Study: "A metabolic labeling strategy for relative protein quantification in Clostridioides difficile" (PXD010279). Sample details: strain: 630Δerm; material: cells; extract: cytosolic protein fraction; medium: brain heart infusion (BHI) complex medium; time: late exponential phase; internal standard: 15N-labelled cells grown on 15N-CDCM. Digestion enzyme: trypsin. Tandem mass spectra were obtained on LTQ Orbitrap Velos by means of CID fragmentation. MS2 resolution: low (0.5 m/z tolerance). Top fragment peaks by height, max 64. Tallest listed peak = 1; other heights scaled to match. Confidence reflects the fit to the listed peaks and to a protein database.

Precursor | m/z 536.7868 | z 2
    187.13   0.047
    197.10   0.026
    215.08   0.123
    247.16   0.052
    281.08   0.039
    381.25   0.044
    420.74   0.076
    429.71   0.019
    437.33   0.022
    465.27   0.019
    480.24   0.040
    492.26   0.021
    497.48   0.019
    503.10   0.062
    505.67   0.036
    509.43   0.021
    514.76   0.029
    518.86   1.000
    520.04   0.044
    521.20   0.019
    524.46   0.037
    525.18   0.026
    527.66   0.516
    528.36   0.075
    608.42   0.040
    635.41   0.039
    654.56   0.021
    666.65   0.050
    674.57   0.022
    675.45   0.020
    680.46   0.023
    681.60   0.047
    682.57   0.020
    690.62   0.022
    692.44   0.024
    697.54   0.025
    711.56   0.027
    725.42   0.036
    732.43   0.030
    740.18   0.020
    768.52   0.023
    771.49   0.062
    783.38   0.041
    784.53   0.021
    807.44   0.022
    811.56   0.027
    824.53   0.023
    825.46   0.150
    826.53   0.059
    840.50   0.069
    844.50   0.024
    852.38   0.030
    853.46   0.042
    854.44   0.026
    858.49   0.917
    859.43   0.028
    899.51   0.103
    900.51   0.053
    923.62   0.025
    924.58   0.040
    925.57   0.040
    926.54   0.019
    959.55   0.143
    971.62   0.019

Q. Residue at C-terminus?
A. Lysine, symbol K.

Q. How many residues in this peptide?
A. Length: 9 residues.

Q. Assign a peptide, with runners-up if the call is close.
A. ITSYNISFK
Estimated probability: 99%

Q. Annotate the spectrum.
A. a2 (187.13), b2-H2O (197.10), b2 (215.08), y3 (381.25), a4 (437.33), b4 (465.27), prec-H2O++ (527.66), y5 (608.42), b6 (692.44), y6 (771.49), y7-H2O (840.50), y7 (858.49), y7 isotope (859.43), b8 (926.54), y8 (959.55)